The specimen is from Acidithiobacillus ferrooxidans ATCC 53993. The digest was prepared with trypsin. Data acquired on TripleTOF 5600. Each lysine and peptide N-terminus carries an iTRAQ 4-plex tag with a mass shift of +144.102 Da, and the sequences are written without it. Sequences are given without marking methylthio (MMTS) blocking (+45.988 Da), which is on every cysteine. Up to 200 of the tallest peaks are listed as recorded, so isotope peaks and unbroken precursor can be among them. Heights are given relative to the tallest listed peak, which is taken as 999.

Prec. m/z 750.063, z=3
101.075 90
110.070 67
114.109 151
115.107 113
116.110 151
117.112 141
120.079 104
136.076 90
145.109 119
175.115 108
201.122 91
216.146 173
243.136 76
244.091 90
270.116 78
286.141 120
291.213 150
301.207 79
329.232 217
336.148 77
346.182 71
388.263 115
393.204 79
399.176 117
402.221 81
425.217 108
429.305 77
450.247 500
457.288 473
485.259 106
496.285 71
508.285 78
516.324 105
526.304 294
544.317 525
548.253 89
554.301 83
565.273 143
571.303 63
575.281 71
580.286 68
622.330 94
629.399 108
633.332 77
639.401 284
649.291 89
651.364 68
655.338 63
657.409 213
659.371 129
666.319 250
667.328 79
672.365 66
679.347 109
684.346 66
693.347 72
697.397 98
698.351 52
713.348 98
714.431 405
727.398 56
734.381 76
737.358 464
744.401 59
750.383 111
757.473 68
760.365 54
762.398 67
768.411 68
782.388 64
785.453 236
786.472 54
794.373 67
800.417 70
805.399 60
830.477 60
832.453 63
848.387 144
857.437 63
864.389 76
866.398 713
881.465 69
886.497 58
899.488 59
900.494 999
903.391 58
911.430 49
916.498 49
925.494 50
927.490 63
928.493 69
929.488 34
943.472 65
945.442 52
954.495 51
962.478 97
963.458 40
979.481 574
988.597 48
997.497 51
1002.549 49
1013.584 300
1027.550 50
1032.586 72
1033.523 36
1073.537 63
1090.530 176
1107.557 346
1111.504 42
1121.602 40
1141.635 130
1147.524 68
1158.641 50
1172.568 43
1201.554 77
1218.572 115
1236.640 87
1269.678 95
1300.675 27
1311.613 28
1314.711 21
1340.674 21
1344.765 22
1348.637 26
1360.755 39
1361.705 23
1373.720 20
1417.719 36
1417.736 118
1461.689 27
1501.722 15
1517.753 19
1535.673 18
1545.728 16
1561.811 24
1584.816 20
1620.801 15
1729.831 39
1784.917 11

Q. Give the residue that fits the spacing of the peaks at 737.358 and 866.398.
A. Delta = 129.040; match: glutamate (E) (residue mass 129.043).

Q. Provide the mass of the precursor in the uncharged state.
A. 2247.167 Da [(m/z − 1.00728) × 3].

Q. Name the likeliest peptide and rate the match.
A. ALQSLGADLQQIEATDFQR - 99%

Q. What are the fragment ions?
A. {"114.109": "reporter ion", "115.107": "reporter ion", "116.110": "reporter ion", "117.112": "reporter ion", "120.079": "imm. F", "145.109": "intact tag", "201.122": "int(SL)", "216.146": "b1", "243.136": "int(IE)", "244.091": "int(GAD)", "329.232": "b2", "450.247": "y3", "457.288": "b3", "516.324": "a4", "526.304": "b4-H2O", "544.317": "b4", "548.253": "y4-NH3", "565.273": "y4", "639.401": "b5-H2O", "649.291": "y5-NH3", "657.409": "b5", "666.319": "y5", "667.328": "y5+i", "697.397": "b6-NH3", "714.431": "b6", "737.358": "y6", "757.473": "a7", "785.453": "b7", "848.387": "y7-H2O", "866.398": "y7", "900.494": "b8", "979.481": "y8", "1013.584": "b9", "1090.530": "y9-NH3", "1107.557": "y9", "1141.635": "b10", "1218.572": "y10-NH3", "1269.678": "b11", "1517.753": "y13-NH3"}

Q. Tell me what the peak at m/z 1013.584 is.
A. The peak at m/z 1013.584 is assigned to b9, which represents the first 9 residues (ALQSLGADL), charge 1+.

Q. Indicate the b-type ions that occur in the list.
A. b1, b2, b3, b4, b5, b6, b7, b8, b9, b10 and b11.